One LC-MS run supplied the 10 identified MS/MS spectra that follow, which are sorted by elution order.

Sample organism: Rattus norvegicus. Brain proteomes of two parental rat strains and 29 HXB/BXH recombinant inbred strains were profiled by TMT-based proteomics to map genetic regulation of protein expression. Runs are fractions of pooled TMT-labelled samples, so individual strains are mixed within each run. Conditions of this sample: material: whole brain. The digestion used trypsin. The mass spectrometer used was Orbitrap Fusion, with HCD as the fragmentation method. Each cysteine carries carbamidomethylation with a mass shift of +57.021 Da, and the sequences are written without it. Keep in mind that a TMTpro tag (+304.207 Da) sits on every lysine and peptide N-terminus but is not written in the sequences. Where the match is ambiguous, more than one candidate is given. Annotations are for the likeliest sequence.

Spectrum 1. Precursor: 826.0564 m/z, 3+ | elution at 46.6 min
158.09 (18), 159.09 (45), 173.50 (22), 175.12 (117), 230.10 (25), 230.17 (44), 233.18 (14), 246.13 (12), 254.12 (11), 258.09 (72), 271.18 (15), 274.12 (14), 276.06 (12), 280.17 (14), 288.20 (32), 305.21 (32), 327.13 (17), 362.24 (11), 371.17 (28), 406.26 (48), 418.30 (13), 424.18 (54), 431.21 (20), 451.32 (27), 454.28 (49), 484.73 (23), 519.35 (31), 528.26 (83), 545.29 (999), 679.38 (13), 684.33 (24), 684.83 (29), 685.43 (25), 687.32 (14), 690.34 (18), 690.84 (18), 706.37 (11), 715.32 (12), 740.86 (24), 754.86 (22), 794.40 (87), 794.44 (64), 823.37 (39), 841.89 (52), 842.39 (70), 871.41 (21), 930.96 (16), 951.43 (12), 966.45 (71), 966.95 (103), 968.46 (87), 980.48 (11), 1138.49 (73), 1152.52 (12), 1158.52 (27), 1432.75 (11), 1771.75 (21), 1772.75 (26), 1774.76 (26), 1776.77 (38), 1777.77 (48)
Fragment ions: y1 at 175.12; y2 at 288.20; y4 at 545.29; y7 at 871.41; y8 at 968.46; y8++ at 484.73; y12++ at 684.33; y14++ at 841.89; b1 at 406.26; b2 at 519.35; b3 at 679.38; b4 at 794.40; b5 at 980.48; b9++ at 690.34; b10++ at 754.86; b14++ at 966.45; y1-NH3 at 158.09; y2-NH3 at 271.18; y3-NH3 at 431.21; y4-NH3 at 528.26; y8-NH3 at 951.43; int(PC-CO) at 230.10; int(IC-CO) at 246.13; int(PC) at 258.09; int(IC) at 274.12; int(CD) at 276.06; int(PND) at 327.13; int(PCL) at 371.17; int(PPND) at 424.18; W immonium at 159.09; cleaved tag at 305.21; y12++ 13C at 684.83; b9++ 13C at 690.84; y14++ 13C at 842.39; b14++ 13C at 966.95
Sequence: TICDWEGGREPPNDPCLR
Assignment confidence: secure
Runners-up: none found
Mods: only the fixed ones | Intensity explained: 77% | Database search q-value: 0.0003 | Protein: Cytoplasmic FMR1-interacting protein (Cyfip2, A0A0G2JT63)

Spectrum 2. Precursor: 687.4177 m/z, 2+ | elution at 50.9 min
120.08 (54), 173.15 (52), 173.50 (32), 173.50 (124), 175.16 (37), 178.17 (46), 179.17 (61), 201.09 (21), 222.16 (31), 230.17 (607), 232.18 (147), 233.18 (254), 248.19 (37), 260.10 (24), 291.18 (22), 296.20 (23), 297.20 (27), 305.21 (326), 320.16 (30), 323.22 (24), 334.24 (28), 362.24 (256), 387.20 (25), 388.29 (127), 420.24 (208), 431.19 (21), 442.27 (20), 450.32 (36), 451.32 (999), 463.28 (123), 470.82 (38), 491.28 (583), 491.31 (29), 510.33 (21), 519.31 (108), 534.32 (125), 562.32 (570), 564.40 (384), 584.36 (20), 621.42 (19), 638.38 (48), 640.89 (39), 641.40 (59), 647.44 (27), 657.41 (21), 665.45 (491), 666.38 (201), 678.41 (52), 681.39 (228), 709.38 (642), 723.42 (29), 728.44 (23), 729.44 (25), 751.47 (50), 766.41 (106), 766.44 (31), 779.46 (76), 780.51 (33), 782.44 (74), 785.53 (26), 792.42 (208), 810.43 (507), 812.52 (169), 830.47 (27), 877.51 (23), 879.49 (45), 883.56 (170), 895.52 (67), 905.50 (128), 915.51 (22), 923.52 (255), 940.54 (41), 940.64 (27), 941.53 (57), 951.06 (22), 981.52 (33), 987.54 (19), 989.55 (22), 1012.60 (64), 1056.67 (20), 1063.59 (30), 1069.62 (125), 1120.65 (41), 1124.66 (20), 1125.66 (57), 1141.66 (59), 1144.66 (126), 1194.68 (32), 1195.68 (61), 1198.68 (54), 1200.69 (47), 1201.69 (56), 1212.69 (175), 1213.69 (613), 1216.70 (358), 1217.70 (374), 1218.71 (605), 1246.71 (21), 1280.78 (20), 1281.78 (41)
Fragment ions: y1 at 451.32; y2 at 564.40; y3 at 665.45; y4 at 812.52; y5 at 883.56; y6 at 1012.60; b1 at 362.24; b2 at 491.28; b3 at 562.32; b4 at 709.38; b5 at 810.43; b6 at 923.52; y3-H2O at 647.44; b5-H2O at 792.42; b6-H2O at 905.50; a1 at 334.24; a2 at 463.28; a3 at 534.32; a4 at 681.39; a5 at 782.44; a6 at 895.52; p-H2O++ at 678.41; int(EA) at 201.09; int(AFT) at 320.16; F immonium at 120.08; cleaved tag at 305.21
Sequence: GEAFTLK
Assignment confidence: secure
Runners-up: none found
Mods: only the fixed ones | Intensity explained: 51% | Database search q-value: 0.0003

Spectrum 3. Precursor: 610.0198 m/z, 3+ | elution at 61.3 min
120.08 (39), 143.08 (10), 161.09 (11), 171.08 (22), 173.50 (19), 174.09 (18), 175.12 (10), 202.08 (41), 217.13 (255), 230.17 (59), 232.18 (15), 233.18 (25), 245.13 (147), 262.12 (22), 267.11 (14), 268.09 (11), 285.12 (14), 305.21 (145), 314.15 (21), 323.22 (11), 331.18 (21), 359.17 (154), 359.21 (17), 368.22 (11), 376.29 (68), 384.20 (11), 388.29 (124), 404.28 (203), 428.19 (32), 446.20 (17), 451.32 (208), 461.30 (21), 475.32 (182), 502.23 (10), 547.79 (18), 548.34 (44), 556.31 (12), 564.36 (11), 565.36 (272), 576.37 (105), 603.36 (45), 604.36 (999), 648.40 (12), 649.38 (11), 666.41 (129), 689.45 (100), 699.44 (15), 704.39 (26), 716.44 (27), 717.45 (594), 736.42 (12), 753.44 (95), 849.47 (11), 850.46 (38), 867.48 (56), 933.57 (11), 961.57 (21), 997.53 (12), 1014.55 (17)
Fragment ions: y1 at 451.32; y2 at 565.36; y3 at 666.41; y4 at 753.44; y5 at 867.48; y6 at 1014.55; y7++ at 556.31; b1 at 404.28; b2 at 475.32; b3 at 604.36; b4 at 717.45; b6 at 961.57; y2-NH3 at 548.34; y3-H2O at 648.40; y3-NH3 at 649.38; y4-NH3 at 736.42; y4-H2O++ at 368.22; y5-H2O at 849.47; y5-NH3 at 850.46; y6-NH3 at 997.53; y7-NH3++ at 547.79; b4-H2O at 699.44; a1 at 376.29; a3 at 576.37; a4 at 689.45; a6 at 933.57; int(NS-CO) at 174.09; int(NS) at 202.08; int(PF-CO) at 217.13; int(PF) at 245.13; int(FN) at 262.12; int(PFN) at 359.17; int(PFNS) at 446.20; F immonium at 120.08; cleaved tag at 305.21
Sequence: VAEIPFNSTNK
Assignment confidence: secure
Runners-up: none found
Mods: only the fixed ones | Intensity explained: 87% | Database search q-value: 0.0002

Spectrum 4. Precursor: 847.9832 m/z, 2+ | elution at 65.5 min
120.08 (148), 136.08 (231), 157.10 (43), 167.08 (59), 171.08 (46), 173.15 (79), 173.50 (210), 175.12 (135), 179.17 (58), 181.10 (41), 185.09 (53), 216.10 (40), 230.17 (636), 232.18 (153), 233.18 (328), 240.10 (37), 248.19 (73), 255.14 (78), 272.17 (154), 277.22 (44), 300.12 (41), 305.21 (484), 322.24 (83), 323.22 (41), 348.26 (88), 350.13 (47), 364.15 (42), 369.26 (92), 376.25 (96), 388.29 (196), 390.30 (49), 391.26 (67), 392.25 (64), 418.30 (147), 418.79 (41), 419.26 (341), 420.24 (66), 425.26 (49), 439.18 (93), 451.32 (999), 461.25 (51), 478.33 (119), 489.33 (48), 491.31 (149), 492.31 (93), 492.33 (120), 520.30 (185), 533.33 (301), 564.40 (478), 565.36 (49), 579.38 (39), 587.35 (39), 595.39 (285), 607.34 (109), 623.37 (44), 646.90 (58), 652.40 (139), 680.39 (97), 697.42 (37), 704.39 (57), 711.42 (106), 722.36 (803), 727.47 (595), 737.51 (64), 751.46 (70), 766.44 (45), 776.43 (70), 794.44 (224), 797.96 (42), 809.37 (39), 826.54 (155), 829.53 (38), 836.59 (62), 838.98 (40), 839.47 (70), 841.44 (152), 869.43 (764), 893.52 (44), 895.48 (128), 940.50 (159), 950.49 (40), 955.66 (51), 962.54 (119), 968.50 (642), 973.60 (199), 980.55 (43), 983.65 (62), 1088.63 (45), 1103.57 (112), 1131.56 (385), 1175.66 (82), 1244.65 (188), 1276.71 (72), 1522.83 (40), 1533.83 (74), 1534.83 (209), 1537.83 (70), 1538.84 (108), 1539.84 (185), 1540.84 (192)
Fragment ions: y1 at 451.32; y2 at 564.40; y3 at 727.47; y4 at 826.54; y5 at 973.60; y6 at 1088.63; y7 at 1175.66; y8 at 1276.71; b1 at 419.26; b2 at 520.30; b3 at 607.34; b4 at 722.36; b5 at 869.43; b6 at 968.50; b7 at 1131.56; b8 at 1244.65; b6-H2O at 950.49; a1 at 391.26; a2 at 492.31; a5 at 841.44; a6 at 940.50; a7 at 1103.57; p-H2O++ at 838.98; p-NH3++ at 839.47; int(SDF) at 350.13; F immonium at 120.08; Y immonium at 136.08; cleaved tag at 305.21
Sequence: NTSDFVYLK
Assignment confidence: secure
Runners-up: none found
Mods: only the fixed ones | Intensity explained: 52% | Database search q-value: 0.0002 | Protein: Disks large homolog 1 (Dlg1, Q62696)

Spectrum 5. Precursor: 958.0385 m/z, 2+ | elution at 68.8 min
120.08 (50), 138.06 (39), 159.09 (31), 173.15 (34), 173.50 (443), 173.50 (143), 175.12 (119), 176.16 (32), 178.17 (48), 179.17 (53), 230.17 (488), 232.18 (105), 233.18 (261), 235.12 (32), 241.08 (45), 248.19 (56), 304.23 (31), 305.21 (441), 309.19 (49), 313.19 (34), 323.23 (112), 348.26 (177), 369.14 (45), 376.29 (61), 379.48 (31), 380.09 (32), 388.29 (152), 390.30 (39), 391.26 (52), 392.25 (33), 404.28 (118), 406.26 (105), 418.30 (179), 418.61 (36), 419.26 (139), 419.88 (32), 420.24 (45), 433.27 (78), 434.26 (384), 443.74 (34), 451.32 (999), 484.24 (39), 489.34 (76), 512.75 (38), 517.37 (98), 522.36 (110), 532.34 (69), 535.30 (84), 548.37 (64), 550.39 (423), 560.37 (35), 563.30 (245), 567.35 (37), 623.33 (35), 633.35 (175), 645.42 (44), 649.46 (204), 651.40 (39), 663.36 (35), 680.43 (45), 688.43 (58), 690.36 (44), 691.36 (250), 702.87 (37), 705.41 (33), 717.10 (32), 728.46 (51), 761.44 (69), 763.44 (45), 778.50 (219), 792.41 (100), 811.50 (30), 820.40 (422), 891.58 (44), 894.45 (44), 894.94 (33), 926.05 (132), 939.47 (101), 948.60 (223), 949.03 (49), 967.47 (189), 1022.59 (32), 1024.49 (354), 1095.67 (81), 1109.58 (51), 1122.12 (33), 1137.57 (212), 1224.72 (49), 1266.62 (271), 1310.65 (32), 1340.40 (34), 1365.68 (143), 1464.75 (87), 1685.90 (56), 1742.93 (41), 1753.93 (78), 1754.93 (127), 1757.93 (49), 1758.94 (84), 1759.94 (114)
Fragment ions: y1 at 451.32; y2 at 550.39; y3 at 649.46; y4 at 778.50; y5 at 891.58; y6 at 948.60; y7 at 1095.67; y8 at 1224.72; b1 at 434.26; b2 at 563.30; b3 at 691.36; b4 at 820.40; b5 at 967.47; b6 at 1024.49; b7 at 1137.57; b8 at 1266.62; b9 at 1365.68; b10 at 1464.75; a1 at 406.26; a2 at 535.30; a3 at 663.36; a4 at 792.41; a5 at 939.47; a7 at 1109.58; p-H2O++ at 949.03; F immonium at 120.08; cleaved tag at 305.21
Sequence: EEQEFGIEVVK
Assignment confidence: secure
Runners-up: none found
Mods: only the fixed ones | Intensity explained: 51% | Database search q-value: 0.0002 | Protein: Protein cereblon (Crbn, Q56AP7)

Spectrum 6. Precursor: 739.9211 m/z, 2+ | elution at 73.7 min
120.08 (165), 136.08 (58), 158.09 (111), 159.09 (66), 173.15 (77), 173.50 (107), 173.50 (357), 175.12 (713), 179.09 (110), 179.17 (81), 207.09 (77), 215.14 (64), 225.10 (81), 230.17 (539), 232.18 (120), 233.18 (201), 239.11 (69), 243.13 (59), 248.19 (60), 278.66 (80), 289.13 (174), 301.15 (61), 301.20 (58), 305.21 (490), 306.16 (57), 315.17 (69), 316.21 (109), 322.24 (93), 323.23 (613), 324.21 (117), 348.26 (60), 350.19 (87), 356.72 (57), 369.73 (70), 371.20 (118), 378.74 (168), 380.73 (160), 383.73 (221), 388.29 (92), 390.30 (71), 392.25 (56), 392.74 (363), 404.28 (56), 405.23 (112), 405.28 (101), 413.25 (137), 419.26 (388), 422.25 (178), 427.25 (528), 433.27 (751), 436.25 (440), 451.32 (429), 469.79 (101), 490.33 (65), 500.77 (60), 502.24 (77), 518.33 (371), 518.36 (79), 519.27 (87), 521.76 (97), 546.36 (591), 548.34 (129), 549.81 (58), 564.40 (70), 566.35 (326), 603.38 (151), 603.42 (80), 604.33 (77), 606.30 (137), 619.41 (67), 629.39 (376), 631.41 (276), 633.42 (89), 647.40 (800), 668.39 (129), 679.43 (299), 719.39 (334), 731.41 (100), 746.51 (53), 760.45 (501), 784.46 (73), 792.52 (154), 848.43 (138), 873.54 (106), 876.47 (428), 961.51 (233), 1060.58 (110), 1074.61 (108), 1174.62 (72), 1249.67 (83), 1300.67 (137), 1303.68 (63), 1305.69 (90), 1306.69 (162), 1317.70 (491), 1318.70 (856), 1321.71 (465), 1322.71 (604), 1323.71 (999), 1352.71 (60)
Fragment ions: y1 at 175.12; y2 at 306.16; y3 at 405.23; y4 at 519.27; y5 at 606.30; y6 at 719.39; y7 at 848.43; y8 at 961.51; y9 at 1060.58; b1 at 419.26; b2 at 518.33; b3 at 631.41; b4 at 760.45; b5 at 873.54; b7 at 1074.61; y1-NH3 at 158.09; y2-NH3 at 289.13; y4-NH3 at 502.24; a2 at 490.33; a3 at 603.42; p-NH3++ at 731.41; int(SNV) at 301.15; int(LSN) at 315.17; cleaved tag at 305.21
Sequence: NVLELSNVMR
Assignment confidence: secure
Runners-up: none found
Mods: only the fixed ones | Intensity explained: 24% | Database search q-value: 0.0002 | Protein: Receptor-type tyrosine-protein phosphatase F (Ptprf, Q64604)

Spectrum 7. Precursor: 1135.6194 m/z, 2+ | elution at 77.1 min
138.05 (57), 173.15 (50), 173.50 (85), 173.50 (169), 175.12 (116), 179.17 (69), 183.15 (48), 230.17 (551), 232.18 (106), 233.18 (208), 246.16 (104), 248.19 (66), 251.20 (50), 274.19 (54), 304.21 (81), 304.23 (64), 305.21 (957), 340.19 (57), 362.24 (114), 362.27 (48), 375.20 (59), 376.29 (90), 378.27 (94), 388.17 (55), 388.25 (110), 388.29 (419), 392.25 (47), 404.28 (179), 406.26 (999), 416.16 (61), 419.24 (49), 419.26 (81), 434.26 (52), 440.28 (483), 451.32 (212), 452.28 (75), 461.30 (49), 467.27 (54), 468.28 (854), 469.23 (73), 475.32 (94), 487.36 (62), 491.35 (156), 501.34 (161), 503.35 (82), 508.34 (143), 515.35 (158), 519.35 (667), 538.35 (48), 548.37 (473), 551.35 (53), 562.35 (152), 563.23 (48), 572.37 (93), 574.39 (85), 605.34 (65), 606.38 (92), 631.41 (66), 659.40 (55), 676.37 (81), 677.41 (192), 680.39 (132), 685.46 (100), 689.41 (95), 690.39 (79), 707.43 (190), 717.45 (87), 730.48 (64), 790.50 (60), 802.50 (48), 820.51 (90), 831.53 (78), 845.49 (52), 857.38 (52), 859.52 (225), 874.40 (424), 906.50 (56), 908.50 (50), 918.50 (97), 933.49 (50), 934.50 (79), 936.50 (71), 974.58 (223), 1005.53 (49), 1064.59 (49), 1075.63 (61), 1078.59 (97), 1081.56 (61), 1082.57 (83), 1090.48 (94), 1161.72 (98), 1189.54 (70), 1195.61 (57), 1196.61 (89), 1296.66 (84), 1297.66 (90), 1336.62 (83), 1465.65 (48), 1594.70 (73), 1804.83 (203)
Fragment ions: y2 at 548.37; y3 at 677.41; y4 at 790.50; y6 at 974.58; y7 at 1075.63; b1 at 406.26; b2 at 519.35; b4 at 717.45; b6 at 934.50; b7 at 1081.56; b8 at 1195.61; b9 at 1296.66; y3-H2O at 659.40; y5-H2O at 859.52; b2-H2O at 501.34; a1 at 378.27; a2 at 491.35; a6 at 906.50; int(PTGC) at 416.16; int(PTGCF) at 563.23; cleaved tag at 305.21; b7 13C at 1082.57; b9 13C at 1297.66
Sequence: TLPTGCFNTPSIEKP
Assignment confidence: secure
Runners-up: none found
Mods: only the fixed ones | Intensity explained: 36% | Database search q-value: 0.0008
Apparently also in the isolation window: YPLEEFVTDNQQEEAR, charge 2, m/z 1136.55; its peaks: y1 at 175.12; y2 at 246.16; y3 at 375.20; y7 at 874.40; b5 at 936.50; y9 at 1090.48; y10 at 1189.54; y11 at 1336.62; y12 at 1465.65; y13 at 1594.70; y15 at 1804.83

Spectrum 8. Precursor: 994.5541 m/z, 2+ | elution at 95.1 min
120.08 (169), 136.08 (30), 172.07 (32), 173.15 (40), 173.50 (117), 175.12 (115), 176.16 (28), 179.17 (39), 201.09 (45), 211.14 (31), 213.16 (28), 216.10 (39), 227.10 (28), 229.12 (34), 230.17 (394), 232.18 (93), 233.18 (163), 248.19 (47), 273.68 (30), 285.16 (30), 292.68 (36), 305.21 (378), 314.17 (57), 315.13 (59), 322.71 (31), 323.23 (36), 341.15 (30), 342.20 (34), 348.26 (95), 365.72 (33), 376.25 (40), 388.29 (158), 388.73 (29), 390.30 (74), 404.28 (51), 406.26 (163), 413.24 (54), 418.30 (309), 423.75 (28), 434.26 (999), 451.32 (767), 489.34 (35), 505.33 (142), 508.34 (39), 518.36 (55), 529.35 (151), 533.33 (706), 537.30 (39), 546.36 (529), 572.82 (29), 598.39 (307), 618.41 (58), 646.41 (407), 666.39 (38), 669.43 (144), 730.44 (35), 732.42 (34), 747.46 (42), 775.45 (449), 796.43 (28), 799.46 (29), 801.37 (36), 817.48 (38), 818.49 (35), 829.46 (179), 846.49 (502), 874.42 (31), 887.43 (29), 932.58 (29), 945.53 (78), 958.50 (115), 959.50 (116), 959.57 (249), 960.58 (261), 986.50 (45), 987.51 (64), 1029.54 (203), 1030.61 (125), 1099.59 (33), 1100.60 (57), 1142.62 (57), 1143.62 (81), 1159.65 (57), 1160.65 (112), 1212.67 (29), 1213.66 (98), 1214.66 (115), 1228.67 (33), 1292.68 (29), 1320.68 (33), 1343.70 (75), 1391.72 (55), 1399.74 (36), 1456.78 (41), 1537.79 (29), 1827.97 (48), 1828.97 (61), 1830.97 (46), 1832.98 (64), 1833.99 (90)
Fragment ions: y1 at 451.32; y2 at 598.39; y3 at 669.43; y4 at 829.46; y5 at 958.50; y6 at 1029.54; y7 at 1142.62; y8 at 1213.66; b1 at 434.26; b2 at 533.33; b3 at 646.41; b4 at 775.45; b5 at 846.49; b6 at 959.57; b7 at 1030.61; b8 at 1159.65; b11 at 1537.79; a1 at 406.26; a2 at 505.33; a3 at 618.41; a4 at 747.46; a5 at 818.49; int(EA) at 201.09; int(VI) at 213.16; int(IEA) at 314.17; int(VIE) at 342.20; int(VIEA) at 413.24; F immonium at 120.08; cleaved tag at 305.21; y5 13C at 959.50; b6 13C at 960.58; y8 13C at 1214.66
Sequence: EVIEAIAECAFK
Assignment confidence: secure
Runners-up: none found
Mods: only the fixed ones | Intensity explained: 61% | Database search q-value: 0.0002 | Protein: 1-phosphatidylinositol 4,5-bisphosphate phosphodiesterase beta-1 (Plcb1, P10687)

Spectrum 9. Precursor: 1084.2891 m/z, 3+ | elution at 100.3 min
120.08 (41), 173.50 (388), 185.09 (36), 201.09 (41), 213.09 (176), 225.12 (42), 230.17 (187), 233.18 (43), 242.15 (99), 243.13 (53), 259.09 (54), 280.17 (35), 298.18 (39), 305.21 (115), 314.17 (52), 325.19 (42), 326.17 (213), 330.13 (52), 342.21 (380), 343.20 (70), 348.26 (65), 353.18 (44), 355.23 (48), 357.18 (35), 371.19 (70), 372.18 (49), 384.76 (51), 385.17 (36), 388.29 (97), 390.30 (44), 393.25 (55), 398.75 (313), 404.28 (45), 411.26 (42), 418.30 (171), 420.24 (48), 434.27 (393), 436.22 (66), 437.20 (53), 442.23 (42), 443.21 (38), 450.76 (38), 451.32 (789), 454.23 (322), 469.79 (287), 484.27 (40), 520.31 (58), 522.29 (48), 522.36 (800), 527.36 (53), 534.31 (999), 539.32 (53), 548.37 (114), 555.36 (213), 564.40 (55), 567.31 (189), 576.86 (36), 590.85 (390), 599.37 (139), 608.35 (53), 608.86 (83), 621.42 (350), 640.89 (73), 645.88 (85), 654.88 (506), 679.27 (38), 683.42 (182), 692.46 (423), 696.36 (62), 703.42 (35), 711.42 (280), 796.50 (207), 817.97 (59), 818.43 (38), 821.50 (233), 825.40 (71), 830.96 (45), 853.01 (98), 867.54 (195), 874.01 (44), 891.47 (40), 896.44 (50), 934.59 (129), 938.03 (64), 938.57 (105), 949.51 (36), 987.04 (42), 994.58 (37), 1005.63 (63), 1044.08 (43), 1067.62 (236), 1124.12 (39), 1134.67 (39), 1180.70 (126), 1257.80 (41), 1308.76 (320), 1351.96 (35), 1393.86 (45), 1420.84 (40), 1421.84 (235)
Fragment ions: y1 at 451.32; y2 at 522.36; y3 at 621.42; y4 at 692.46; y5 at 821.50; y5++ at 411.26; y6 at 934.59; y7 at 1005.63; y8 at 1134.67; b1 at 418.30; b2 at 555.36; b3 at 683.42; b3++ at 342.21; b4 at 796.50; b4++ at 398.75; b5 at 867.54; b5++ at 434.27; b6 at 938.57; b6++ at 469.79; b7 at 1067.62; b7++ at 534.31; b8 at 1180.70; b8++ at 590.85; b9 at 1308.76; b9++ at 654.88; b10 at 1421.84; b10++ at 711.42; b13++ at 874.01; b14++ at 938.03; b15++ at 994.58; b9-H2O++ at 645.88; a1 at 390.30; a2 at 527.36; a10 at 1393.86; int(PD-CO) at 185.09; int(AE) at 201.09; int(PD) at 213.09; int(EL-H2O) at 225.12; int(QL) at 242.15; int(EL) at 243.13; int(EE) at 259.09; int(AEL) at 314.17; int(LPD) at 326.17; int(EEA) at 330.13; int(ELQ-H2O) at 353.18; int(LQL) at 355.23; int(DLQ) at 357.18; int(ELQ) at 371.19; int(LEE) at 372.18; int(AELQ) at 442.23; int(LEEA) at 443.21; int(QLPD) at 454.23; int(ELQL) at 484.27; int(PDLQL) at 567.31; int(PDLQLE) at 696.36; cleaved tag at 305.21
Sequence: LHQLAAELQLPDLQLEEALEAVAK
Assignment confidence: secure
Runners-up: none found
Mods: only the fixed ones | Intensity explained: 79% | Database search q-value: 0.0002 | Protein: Glycerate kinase (Glyctk, Q0VGK3)

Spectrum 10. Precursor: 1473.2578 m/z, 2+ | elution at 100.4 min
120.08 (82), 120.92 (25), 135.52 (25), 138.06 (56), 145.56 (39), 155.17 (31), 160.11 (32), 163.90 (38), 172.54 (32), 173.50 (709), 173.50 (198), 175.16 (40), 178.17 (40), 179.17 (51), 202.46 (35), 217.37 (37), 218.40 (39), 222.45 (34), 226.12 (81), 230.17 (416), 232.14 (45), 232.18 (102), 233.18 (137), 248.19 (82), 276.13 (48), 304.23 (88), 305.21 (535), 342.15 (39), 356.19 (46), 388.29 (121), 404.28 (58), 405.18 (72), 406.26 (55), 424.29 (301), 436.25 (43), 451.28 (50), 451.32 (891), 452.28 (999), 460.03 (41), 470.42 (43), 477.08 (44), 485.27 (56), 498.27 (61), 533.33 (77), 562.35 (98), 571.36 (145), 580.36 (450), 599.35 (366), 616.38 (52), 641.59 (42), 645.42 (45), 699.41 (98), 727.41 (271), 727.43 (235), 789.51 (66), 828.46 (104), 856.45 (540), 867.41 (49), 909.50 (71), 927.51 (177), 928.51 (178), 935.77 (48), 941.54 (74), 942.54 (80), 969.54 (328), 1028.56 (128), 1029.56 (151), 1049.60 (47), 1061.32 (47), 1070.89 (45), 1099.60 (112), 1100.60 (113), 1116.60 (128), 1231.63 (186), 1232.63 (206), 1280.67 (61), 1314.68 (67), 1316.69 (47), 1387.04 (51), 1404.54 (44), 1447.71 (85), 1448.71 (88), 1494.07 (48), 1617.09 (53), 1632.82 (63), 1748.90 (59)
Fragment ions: y1 at 451.32; y2 at 580.36; y3 at 727.43; y5 at 927.51; y6 at 1028.56; y7 at 1099.60; y9 at 1314.68; b1 at 452.28; b2 at 599.35; b3 at 727.41; b4 at 856.45; b5 at 969.54; b6 at 1116.60; b7 at 1231.63; b9 at 1447.71; y2-H2O at 562.35; y5-H2O at 909.50; a1 at 424.29; a2 at 571.36; a3 at 699.41; a4 at 828.46; a5 at 941.54; int(FQ) at 276.13; int(FQE) at 405.18; F immonium at 120.08; cleaved tag at 305.21; y5 13C at 928.51; a5 13C at 942.54; y6 13C at 1029.56; y7 13C at 1100.60; b7 13C at 1232.63; b9 13C at 1448.71
Sequence: FFQELFDSELASQATAEFEK
Assignment confidence: secure
Runners-up: none found
Mods: only the fixed ones | Intensity explained: 65% | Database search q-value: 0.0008